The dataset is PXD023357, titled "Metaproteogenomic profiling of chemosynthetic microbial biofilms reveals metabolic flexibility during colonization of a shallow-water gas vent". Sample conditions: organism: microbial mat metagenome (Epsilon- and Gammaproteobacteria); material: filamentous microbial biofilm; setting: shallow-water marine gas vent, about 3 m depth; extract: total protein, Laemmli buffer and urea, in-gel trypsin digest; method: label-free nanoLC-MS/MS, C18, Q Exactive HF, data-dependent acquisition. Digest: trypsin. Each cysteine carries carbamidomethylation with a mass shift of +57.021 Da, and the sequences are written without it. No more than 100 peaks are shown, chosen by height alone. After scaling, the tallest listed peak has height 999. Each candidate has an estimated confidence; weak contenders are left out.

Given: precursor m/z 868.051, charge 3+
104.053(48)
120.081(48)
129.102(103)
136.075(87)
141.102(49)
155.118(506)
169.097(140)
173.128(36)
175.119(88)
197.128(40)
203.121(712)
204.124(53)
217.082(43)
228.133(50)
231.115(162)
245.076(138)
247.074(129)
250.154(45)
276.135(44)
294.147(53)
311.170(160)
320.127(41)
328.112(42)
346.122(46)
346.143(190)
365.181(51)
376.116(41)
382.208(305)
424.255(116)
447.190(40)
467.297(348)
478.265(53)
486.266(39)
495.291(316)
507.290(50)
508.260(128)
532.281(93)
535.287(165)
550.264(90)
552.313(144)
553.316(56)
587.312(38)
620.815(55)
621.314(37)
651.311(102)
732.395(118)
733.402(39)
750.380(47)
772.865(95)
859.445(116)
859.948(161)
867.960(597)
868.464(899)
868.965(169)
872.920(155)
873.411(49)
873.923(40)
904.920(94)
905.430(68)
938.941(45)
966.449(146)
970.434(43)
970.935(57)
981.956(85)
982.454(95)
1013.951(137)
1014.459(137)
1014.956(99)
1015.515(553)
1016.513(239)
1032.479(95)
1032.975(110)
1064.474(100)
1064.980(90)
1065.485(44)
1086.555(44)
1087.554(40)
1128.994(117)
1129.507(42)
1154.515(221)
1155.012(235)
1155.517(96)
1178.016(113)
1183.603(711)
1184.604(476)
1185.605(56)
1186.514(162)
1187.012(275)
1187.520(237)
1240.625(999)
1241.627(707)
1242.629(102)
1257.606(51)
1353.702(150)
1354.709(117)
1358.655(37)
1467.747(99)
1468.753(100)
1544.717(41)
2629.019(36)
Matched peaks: 294.147: y2 | 550.264: y5 | 651.311: y6 | 750.380: y7 | 966.449: y9 | 1257.606: y11 | 1358.655: y12 | 1544.717: y14 | 772.865: y14 2+ | 904.920: y16 2+ | 970.434: y17 2+ | 1013.951: y18 2+ | 1064.474: y19 2+ | 1128.994: y20 2+ | 1186.514: y21 2+ | 231.115: b2 | 346.143: b3 | 129.102: y1-H2O | 276.135: y2-H2O | 486.266: y5-CH4SO | 587.312: y6-CH4SO | 872.920: y16-CH4SO 2+ | 981.956: y18-CH4SO 2+ | 1032.479: y19-CH4SO 2+ | 1154.515: y21-CH4SO 2+ | 203.121: a2 | 320.127: internal TSM | 328.112: internal DET-H2O | 346.122: internal DET | 376.116: internal MDE | 104.053: M immonium | 136.075: Y immonium | 204.124: a2 13C | 905.430: y16 2+ 13C | 970.935: y17 2+ 13C | 982.454: y18-CH4SO 2+ 13C | 1014.459: y18 2+ 13C | 1014.956: y18 2+ 13C2 | 1032.975: y19-CH4SO 2+ 13C | 1064.980: y19 2+ 13C | 1065.485: y19 2+ 13C2 | 1155.012: y21-CH4SO 2+ 13C | 1155.517: y21-CH4SO 2+ 13C2 | 1187.012: y21 2+ 13C | 1187.520: y21 2+ 13C2
ID: VMDETSMTYGETYKSEVTGAQM(+15.99)K - near certain
Elemental formula: C108H172N26O42S3; Intensity explained: 33%; Backbone bonds with an ion: 14 of 22; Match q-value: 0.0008; Neutral mass: 2601.131 Da; Order not fixed by the main ion series: V1-M2, T8-Y9, G10-E11, Y13-K14, S15-E16, G19-Q21, M22-K23